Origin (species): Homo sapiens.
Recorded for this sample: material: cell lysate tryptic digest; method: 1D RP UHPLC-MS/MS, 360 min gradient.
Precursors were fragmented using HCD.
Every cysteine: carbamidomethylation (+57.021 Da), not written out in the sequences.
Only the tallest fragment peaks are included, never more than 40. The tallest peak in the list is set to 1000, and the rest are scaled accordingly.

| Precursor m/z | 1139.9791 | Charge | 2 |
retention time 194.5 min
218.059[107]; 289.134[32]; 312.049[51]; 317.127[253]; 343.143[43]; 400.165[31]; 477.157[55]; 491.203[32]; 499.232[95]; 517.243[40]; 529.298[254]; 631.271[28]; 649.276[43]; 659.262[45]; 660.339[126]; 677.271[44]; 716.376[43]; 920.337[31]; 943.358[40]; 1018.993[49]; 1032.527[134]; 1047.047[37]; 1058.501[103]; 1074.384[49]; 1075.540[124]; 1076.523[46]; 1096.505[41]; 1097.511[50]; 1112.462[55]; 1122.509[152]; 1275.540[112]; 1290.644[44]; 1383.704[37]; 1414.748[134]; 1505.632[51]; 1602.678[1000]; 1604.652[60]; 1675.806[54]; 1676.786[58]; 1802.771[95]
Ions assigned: 529.30 [y5]; 660.34 [y6 +M]; 1112.46 [y9 +CEY]; 1275.54 [y10 +Y]; 1505.63 [y12 +TE]; 1602.68 [y13 +P]; 1802.77 [y15 +SL]; 218.06 [b2 +CG]; 317.13 [b3 +V]; 477.16 [b4 +C]; 677.27 [b6 +SL]; 659.26 [b6-H2O]; 289.13 [a3]; 649.28 [a6]
Peptide call: CGVCSLPTEYCEYMPDVAK
Confidence: 99%
Calculated monoisotopic mass: 2277.9414 Da
Bond coverage: 9 of 18
Protein match: Density-regulated protein (DENR, O43583)
Protein positions: 34-52
Species: Homo sapiens